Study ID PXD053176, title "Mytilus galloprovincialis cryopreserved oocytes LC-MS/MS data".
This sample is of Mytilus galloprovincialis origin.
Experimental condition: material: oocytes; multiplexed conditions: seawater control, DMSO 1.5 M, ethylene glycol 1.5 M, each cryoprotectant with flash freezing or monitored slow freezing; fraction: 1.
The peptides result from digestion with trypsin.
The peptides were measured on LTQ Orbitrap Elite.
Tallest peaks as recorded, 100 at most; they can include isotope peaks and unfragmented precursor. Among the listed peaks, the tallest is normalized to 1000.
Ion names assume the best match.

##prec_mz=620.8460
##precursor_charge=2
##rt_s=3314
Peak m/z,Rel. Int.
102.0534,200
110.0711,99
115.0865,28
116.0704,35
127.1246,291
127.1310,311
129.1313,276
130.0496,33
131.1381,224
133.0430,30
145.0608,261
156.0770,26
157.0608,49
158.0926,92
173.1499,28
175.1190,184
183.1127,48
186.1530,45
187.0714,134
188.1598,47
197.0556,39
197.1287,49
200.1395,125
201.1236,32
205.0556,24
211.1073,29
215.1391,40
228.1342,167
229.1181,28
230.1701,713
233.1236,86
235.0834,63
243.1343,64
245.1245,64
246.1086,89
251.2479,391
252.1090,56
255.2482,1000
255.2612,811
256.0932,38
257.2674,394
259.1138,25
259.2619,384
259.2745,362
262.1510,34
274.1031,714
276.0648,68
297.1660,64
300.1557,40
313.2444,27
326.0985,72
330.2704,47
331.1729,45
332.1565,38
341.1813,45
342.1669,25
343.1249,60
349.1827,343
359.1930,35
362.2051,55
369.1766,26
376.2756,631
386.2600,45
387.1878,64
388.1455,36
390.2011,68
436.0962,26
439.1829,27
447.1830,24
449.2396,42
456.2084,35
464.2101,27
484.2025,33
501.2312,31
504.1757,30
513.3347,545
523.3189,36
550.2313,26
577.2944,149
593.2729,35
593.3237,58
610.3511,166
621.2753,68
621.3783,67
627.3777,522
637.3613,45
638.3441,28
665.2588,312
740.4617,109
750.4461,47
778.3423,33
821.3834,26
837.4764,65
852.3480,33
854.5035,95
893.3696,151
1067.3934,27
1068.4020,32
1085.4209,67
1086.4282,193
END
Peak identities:
376.28,y1
513.33,y2
627.38,y3
740.46,y4
854.50,y5
145.06,b2
274.10,b3
387.19,b4
501.23,b5
610.35,y3-NH3
837.48,y5-NH3
256.09,b3-H2O
369.18,b4-H2O
484.20,b5-NH3
246.11,a3
359.19,a4
300.16,int(GEL)
110.07,imm. H
230.17,whole tag
127.12,tag reporter
127.13,tag reporter
129.13,tag reporter
131.14,tag reporter
Likeliest peptide: SGELNINHK(tmt)
How sure: 0.99
Could also be: nothing close
Neutral mass: 1239.677 Da
Order not fixed by the main ion series: S1-G2